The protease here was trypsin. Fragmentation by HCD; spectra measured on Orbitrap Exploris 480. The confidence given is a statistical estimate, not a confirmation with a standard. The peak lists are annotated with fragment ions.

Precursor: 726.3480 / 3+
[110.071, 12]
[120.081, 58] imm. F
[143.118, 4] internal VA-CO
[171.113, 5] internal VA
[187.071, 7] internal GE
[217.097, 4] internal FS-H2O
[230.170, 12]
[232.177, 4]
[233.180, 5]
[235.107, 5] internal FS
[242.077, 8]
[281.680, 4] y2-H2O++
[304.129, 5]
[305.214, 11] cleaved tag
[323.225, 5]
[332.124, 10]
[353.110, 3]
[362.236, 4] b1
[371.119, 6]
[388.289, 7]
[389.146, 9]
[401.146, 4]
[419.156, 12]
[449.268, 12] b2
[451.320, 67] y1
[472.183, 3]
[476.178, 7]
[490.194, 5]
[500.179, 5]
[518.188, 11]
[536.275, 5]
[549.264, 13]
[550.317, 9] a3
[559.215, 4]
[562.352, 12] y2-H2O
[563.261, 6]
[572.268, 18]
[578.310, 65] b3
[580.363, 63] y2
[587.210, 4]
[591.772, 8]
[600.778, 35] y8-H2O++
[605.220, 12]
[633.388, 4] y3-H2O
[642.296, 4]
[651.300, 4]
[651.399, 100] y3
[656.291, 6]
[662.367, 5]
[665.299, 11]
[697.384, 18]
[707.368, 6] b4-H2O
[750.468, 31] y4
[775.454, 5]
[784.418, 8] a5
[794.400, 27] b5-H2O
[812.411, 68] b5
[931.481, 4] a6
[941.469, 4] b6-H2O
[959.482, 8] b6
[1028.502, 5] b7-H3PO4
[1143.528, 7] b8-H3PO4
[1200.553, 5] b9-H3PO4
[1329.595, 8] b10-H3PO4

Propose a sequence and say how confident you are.
1) (+304.21)-GSEFSFS(+79.97)DGEVAEK(+304.21) | 99%